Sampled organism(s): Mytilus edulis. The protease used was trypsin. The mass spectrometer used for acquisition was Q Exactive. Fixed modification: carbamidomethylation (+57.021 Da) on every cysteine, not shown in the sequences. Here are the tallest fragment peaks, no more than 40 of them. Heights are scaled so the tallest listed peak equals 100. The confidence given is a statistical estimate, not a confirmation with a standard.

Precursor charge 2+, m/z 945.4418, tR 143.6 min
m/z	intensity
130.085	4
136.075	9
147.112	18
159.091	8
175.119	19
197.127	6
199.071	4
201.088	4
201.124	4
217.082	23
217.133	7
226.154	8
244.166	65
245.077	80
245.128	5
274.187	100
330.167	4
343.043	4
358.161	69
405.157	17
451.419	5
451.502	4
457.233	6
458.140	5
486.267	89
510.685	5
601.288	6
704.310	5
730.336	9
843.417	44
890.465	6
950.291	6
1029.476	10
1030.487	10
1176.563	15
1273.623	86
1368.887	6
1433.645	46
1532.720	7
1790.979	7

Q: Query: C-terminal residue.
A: Arginine, i.e. R.

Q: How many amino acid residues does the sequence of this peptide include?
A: Length: 15 residues.

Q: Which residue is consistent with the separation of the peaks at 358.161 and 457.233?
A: The gap equals 99.072 and corresponds to valine (V), which has a residue mass of 99.068.

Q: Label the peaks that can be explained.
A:
175.119,y1
274.187,y2
486.267,y4
601.288,y5
730.336,y6
843.417,y7
1176.563,y9
1273.623,y10
1433.645,y11
1532.720,y12
245.077,b2
358.161,b3
457.233,b4
217.082,a2
330.167,a3
217.133,internal PF-CO
245.128,internal PF
405.157,internal CPF
159.091,imm. W

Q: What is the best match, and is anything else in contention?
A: DELVCPFWIEDPDVR [99%]